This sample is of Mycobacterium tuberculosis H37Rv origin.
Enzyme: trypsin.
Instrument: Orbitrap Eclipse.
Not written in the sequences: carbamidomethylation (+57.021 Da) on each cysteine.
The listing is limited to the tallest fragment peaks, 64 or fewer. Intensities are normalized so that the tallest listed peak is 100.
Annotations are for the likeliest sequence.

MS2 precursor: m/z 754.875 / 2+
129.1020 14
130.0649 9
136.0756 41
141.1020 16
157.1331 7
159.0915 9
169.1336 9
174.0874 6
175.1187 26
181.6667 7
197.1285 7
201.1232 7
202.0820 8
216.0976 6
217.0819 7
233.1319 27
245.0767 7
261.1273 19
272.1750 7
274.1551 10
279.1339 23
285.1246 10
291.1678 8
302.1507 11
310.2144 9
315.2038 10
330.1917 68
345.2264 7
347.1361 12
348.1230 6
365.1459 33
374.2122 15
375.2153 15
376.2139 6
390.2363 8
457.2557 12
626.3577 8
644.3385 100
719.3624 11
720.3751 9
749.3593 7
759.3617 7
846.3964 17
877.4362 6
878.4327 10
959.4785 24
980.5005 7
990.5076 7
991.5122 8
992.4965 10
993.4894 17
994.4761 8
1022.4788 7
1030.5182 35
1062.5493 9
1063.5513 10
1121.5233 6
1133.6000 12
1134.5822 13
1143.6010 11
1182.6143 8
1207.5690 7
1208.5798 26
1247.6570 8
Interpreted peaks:
mz,ion
136.08,immonium Y
175.12,y1+
1143.60,y11+
626.36,y6+
348.12,b3-H2O+
Ranking: {"SYDVM[+15.9949]SAIGPSPLR": 0.60}
Precursor neutral mass: 1507.735 Da
Apparently also in the isolation window: M[+15.9949]LLAAIQTEEVSGK (2+), giving b2+ 261.13, y3+ 291.17, b3+ 374.21, y4+ 390.24, y9+ 990.51